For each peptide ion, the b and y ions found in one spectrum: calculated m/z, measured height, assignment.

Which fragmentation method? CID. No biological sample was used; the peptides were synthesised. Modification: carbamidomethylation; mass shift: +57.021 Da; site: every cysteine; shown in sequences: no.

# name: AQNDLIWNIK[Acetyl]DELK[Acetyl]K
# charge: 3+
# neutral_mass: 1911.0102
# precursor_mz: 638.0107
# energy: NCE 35
MZ,abundance,label
200.103,2,b2
314.146,4,b3
317.218,5,y2
422.742,11,y6^2
429.173,2,b4
430.302,10,y3
479.284,9,y7^2
536.306,28,y8^2
542.257,19,b5
559.345,7,y4
619.830,85,b10^2
629.346,100,y9^2
655.341,33,b6
674.372,27,y5
677.344,7,b11^2
685.888,9,y10^2
741.865,7,b12^2
798.407,4,b13^2
799.943,10,y12^2
841.420,19,b7
844.477,34,y6
856.965,14,y13^2
883.460,28,b14^2
920.994,2,y14^2
955.463,19,b8
957.562,9,y7
1068.547,6,b9
1071.604,2,y8
1238.653,1,b10
//

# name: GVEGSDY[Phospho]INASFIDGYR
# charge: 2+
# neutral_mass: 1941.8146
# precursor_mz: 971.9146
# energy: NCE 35
MZ,abundance,label
338.182,2,y2
343.161,4,b4
395.204,28,y3
430.193,2,b5
510.231,34,y4
545.220,3,b6
623.315,35,y5
699.808,6,y11^2
757.322,1,y12^2
770.383,57,y6
788.250,9,b7
800.838,4,y13^2
829.348,16,y14^2
857.415,94,y7
893.870,28,y15^2
901.334,34,b8
928.452,41,y8
943.404,7,y16^2
1015.377,12,b9
1042.495,100,y9
1086.414,39,b10
1155.579,45,y10
1173.446,13,b11
1320.514,11,b12
1398.609,17,y11
1433.599,17,b13
1513.636,12,y12
1548.625,16,b14
1600.668,8,y13
1605.647,2,b15
1657.689,7,y14
1768.710,8,b16
//

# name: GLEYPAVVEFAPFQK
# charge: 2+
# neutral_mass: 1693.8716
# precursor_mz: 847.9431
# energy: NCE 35
MZ,abundance,label
275.171,1,y2
300.155,5,b3
422.240,2,y3
463.219,10,b4
519.293,100,y4
560.271,2,b5
590.330,18,y5
616.837,19,y11^2
631.309,4,b6
698.369,30,y12^2
730.377,26,b7
737.398,13,y6
762.890,3,y13^2
829.445,21,b8
866.441,27,y7
958.488,9,b9
965.509,39,y8
1064.578,8,y9
1105.556,14,b10
1135.615,6,y10
1176.594,86,b11
1232.667,88,y11
1395.731,7,y12
1420.715,1,b13
1548.773,4,b14
//

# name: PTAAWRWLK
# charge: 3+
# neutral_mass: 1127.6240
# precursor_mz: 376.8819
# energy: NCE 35
MZ,abundance,label
130.602,10,y2^2
147.113,8,y1
199.108,11,b2
260.197,1,y2
270.145,2,b3
341.182,3,b4
342.185,5,b6^2
394.732,5,y5^2
430.250,14,y6^2
435.224,8,b7^2
446.276,2,y3
465.769,65,y7^2
491.767,13,b8^2
516.293,100,y8^2
602.377,1,y4
683.362,3,b6
788.457,3,y5
859.494,2,y6
869.442,2,b7
//

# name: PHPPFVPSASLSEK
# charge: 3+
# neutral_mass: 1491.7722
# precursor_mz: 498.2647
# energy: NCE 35
MZ,abundance,label
235.119,3,b2
338.184,20,b6^2
386.711,4,b7^2
409.716,100,y8^2
430.227,2,b8^2
459.251,3,y9^2
465.745,2,b9^2
476.271,2,y4
563.304,2,y5
576.293,12,b5
629.838,1,y12^2
634.341,1,y6
675.361,51,b6
721.373,2,y7
818.425,17,y8
//

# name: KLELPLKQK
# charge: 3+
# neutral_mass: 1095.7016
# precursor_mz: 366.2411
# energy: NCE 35
MZ,abundance,label
307.205,19,y5^2
403.266,11,y3
428.269,15,y7^2
475.805,19,b8^2
484.313,100,b4
516.350,7,y4
613.403,15,y5
//

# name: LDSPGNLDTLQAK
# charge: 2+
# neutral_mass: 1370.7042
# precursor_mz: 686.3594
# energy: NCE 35
MZ,abundance,label
218.150,2,y2
229.118,3,b2
316.150,3,b3
346.208,4,y3
451.751,2,y8^2
459.293,3,y4
528.788,100,y10^2
560.340,10,y5
572.304,94,y11^2
584.267,5,b6
629.817,3,y12^2
675.367,22,y6
697.352,2,b7
788.451,16,y7
812.378,3,b8
902.494,12,y8
959.516,8,y9
1026.510,5,b10
1056.568,19,y10
1143.600,4,y11
1154.569,3,b11
1225.606,2,b12
//

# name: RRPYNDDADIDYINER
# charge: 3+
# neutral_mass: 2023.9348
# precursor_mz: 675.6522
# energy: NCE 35
MZ,abundance,label
287.166,3,b4^2
304.162,6,y2
313.210,4,b2
344.188,8,b5^2
401.701,73,b6^2
418.204,4,y3
459.215,91,b7^2
494.733,7,b8^2
531.289,10,y4
552.247,100,b9^2
554.767,1,y9^2
608.789,8,b10^2
612.281,7,y10^2
666.302,79,b11^2
669.794,5,y11^2
694.352,77,y5
747.834,8,b12^2
802.395,2,b6
804.376,10,b13^2
809.379,25,y6
856.874,7,y14^2
861.398,18,b14^2
917.422,5,b7
922.463,59,y7
925.919,31,b15^2
934.924,4,y15^2
1037.490,8,y8
1108.527,40,y9
1223.554,23,y10
//

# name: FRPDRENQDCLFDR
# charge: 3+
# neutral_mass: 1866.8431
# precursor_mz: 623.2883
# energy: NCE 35
MZ,abundance,label
175.119,2,y1
304.177,7,b2
336.682,2,b5^2
401.230,2,b3
437.214,4,y3
458.225,3,b7^2
516.257,11,b4
522.255,3,b8^2
550.298,5,y4
579.768,31,b9^2
659.783,3,b10^2
676.804,13,y10^2
710.329,23,y5
716.325,5,b11^2
782.844,40,y12^2
789.860,8,b12^2
801.400,1,b6
825.356,4,y6
847.373,100,b13^2
1067.458,1,y8
//

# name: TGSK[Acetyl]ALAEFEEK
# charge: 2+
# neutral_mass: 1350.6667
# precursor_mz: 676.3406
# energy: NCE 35
MZ,abundance,label
246.108,2,b3
276.155,9,y2
405.198,7,y3
416.214,8,b4
468.737,22,y8^2
487.251,16,b5
538.767,1,b10^2
552.266,38,y4
553.790,19,y9^2
597.306,32,y10^2
600.335,18,b6
625.817,3,y11^2
681.309,10,y5
752.346,100,y6
800.415,11,b8
865.430,97,y7
936.467,93,y8
947.483,7,b9
1076.526,10,b10
1106.573,10,y9
1193.605,3,y10
1205.568,9,b11
//

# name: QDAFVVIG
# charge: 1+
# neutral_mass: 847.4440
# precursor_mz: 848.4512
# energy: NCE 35
MZ,abundance,label
315.130,2,b3
387.260,1,y4
462.198,6,b4
534.329,1,y5
561.267,27,b5
605.366,1,y6
660.335,63,b6
773.419,100,b7
//

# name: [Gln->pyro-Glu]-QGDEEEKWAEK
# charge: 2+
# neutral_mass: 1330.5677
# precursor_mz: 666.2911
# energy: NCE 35
MZ,abundance,label
276.155,13,y2
284.088,17,b3
331.187,2,y5^2
347.193,32,y3
395.708,4,y6^2
413.130,14,b4
460.230,11,y7^2
493.199,2,b8^2
524.751,58,y8^2
528.717,1,b9^2
533.272,100,y4
542.173,18,b5
582.264,8,y9^2
593.238,2,b10^2
661.367,5,y5
671.216,9,b6
790.409,63,y6
799.310,6,b7
919.452,29,y7
985.390,31,b8
1056.427,29,b9
1185.469,31,b10
//